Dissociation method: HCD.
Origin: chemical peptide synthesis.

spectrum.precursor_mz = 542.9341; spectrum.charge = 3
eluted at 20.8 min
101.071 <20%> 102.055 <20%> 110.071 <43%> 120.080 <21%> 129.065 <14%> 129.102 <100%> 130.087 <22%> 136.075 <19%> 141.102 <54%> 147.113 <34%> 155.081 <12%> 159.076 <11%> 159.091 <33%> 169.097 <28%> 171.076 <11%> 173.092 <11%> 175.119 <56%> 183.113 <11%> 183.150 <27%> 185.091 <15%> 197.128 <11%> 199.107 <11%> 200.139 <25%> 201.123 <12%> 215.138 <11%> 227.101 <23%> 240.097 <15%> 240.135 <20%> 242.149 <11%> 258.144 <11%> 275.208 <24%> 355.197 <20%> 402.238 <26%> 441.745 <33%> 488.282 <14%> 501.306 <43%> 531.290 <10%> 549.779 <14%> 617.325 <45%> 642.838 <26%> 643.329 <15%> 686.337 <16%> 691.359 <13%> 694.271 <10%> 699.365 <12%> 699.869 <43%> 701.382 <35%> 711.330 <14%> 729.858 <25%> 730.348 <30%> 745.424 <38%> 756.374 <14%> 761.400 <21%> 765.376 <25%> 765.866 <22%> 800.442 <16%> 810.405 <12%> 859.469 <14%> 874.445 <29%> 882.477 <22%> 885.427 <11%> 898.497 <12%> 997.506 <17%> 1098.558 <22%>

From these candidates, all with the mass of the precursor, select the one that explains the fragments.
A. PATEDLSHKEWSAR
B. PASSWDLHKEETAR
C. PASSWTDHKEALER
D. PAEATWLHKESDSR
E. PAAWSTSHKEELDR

C, PASSWTDHKEALER. b and y ions matched in the spectrum: 4 for A, 7 for B, 13 for C, 4 for D and 5 for E.

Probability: 0.99
Peak annotations: 102.055 (immonium E) | 110.071 (immonium H) | 141.102 (a2) | 159.091 (immonium W) | 169.097 (b2) | 175.119 (y1) | 441.745 (y7²⁺) | 488.282 (y4) | 549.779 (y9²⁺) | 617.325 (y5) | 686.337 (y11²⁺) | 729.858 (y12²⁺) | 745.424 (y6) | 756.374 (y13-H2O²⁺) | 765.376 (y13²⁺) | 882.477 (y7) | 997.506 (y8) | 1098.558 (y9)